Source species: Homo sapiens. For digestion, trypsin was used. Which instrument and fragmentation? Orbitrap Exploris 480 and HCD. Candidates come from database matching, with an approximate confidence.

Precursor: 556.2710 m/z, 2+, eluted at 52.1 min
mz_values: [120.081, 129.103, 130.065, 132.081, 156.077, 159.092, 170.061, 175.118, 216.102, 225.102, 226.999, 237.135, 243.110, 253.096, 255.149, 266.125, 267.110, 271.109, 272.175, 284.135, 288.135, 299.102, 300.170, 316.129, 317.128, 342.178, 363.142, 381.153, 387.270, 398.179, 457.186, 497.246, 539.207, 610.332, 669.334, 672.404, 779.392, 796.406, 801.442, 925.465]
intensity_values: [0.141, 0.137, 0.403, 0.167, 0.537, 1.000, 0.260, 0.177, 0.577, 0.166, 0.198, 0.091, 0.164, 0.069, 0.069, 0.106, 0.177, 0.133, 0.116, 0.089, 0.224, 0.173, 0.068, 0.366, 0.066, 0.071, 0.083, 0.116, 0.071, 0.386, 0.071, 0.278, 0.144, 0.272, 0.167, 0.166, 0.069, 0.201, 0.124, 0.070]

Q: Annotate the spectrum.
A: 156.077 (y1); 284.135 (y2); 398.179 (y3); 497.246 (y4); 610.332 (y5); 796.406 (y6); 316.129 (b2); 266.125 (y2-H2O); 267.110 (y2-NH3); 381.153 (y3-NH3); 288.135 (a2); 243.110 (internal NQ); 272.175 (internal WL-CO); 300.170 (internal WL); 342.178 (internal VNQ); 159.092 (immonium W)

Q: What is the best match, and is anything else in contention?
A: WEWLVNQH
Match confidence: near certain

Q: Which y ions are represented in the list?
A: y1, y2, y3, y4, y5 and y6.

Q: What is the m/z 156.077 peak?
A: m/z 156.077 is y1: the last residue (H), charge 1+.